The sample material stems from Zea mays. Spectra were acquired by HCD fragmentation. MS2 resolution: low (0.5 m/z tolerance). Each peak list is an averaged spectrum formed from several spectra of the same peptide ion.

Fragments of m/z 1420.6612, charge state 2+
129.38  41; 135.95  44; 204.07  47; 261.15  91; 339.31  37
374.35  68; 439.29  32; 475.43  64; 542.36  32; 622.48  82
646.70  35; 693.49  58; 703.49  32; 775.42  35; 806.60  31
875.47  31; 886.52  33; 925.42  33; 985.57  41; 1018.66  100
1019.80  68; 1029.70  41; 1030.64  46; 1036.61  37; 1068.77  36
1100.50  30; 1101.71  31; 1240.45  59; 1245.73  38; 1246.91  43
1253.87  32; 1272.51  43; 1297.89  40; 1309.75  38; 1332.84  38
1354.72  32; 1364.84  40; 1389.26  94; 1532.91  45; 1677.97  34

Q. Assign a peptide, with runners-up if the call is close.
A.
1. LPSPM(ox)GESAVDC(cam)ASLGSM(ox)PDIAFTIGGK - 0.99

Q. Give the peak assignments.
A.
1018.66: y10
261.15: y3
622.48: y6
1019.80: y10 iso1
374.35: y4
475.43: y5
693.49: y7
1272.51: y25++
985.57: b10
1309.75: y13
886.52: b9
542.36: b5
806.60: y8
1100.50: b11